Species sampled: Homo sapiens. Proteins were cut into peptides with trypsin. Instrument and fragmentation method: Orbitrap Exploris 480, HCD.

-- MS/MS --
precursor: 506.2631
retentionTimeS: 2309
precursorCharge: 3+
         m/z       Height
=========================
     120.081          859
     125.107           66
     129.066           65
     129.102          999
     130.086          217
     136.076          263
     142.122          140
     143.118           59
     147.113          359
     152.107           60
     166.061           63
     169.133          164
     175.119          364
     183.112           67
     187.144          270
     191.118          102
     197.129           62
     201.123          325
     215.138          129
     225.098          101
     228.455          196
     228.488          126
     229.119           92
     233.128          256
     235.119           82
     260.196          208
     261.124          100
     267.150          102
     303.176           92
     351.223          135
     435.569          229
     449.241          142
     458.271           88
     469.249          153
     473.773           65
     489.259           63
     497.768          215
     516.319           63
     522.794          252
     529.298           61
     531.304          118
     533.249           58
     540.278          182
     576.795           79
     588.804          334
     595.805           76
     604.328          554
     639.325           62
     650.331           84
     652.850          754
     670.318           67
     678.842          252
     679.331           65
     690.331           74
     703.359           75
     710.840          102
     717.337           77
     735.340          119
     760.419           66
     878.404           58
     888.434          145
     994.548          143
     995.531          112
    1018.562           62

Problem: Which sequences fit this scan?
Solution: VEFFPHQEKDIK (prob. 99%)

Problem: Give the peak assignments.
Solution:
imm(F) 120.08
y1-H2O 129.10
y1-NH3 130.09
y1 147.11
a2 201.12
b2 229.12
y2 260.20
y7(2+) 449.24
y8-NH3(2+) 489.26
y8(2+) 497.77
int(PHQEKD) 735.34
y6 760.42

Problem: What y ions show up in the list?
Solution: y1, y2, y6, y7 and y8.

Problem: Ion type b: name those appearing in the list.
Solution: b2.